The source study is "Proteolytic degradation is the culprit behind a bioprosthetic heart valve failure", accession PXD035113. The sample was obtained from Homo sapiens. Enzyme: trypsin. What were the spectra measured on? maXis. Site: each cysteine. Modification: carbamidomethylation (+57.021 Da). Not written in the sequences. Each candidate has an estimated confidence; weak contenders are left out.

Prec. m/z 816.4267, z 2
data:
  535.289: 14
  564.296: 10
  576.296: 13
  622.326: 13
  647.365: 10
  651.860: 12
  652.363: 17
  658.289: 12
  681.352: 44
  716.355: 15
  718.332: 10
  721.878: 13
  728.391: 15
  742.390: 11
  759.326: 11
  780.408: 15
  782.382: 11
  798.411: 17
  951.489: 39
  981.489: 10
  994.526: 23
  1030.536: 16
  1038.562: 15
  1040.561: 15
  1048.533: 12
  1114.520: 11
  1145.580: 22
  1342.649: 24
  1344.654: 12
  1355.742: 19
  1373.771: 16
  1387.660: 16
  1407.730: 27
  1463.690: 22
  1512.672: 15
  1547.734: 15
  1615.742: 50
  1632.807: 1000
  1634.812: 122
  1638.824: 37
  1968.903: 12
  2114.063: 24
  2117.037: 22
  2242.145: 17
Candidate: EEAPSLRPAPPPISGGG
Conf.: 0.90
Also possible: none
PTMs: none | Monoisotopic mass: 1630.8315 Da | Mass error: +4.5 ppm | Bond coverage: 7 of 16 | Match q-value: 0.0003 | Source protein: Fibrinogen beta chain (FGB, P02675) | Position in protein: 54-70 | Taxon: Homo sapiens | Observed mass: 1630.839 Da | Specificity: one end was not made by the enzyme | Order taken from the database: P4-A9, P12-I13
Matched peaks: 564.296 = b11-H2O++, 651.860 = y14++, 652.363 = y14++ M+1, 681.352 = y8+, 721.878 = b14++, 951.489 = b9+, 1030.536 = b10-H2O+, 1048.533 = b10+, 1145.580 = b11+, 1355.742 = b13+, 1373.771 = y15+